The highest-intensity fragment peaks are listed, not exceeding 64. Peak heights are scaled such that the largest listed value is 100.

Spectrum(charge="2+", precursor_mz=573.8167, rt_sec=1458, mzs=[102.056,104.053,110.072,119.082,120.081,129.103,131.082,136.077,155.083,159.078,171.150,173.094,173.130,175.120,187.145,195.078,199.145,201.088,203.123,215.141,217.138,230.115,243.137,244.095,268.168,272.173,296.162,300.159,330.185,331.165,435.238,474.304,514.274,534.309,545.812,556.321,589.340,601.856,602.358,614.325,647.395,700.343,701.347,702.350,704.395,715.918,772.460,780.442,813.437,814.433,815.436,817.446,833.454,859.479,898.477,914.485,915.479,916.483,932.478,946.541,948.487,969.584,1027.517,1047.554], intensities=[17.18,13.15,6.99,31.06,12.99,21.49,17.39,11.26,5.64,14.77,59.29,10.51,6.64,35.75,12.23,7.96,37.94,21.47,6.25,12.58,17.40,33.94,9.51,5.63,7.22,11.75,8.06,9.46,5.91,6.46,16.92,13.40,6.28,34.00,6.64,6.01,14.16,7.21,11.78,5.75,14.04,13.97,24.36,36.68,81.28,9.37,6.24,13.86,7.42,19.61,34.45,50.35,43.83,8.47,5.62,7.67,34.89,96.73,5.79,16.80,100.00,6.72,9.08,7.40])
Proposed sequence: EALEGIVYPR 99%
PTMs: none
Precursor mass error: +9.4 ppm
Cleavages seen: 7 of 9
Fragment matches:
833.45 → y7
175.12 → y1
815.44 → y7-H2O
534.31 → y4
201.09 → b2
102.06 → a1
435.24 → y3
946.54 → y8
647.40 → y5
272.17 → y2
136.08 → immonium Y
173.09 → a2
300.16 → int LEG
296.16 → b3-H2O
Probably mixed in: VVMIDDSIVR, 2+, precursor 573.81. Ions: b2 199.15, b3 330.19, y4 474.30, y7 817.45, y8 948.49, y9 1047.55

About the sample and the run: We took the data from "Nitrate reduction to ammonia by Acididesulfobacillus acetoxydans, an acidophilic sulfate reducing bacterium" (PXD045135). The biological material was derived from Acididesulfobacillus acetoxydans. Recorded for this sample: strain: DSM 29876; material: cells; medium: anoxic basal medium with glycerol and yeast extract; time: mid-exponential phase; treatment: nitrate as electron acceptor (20 mM nitrate). Peptides were produced with trypsin as the protease. Instrument: Orbitrap Exploris 480, HCD.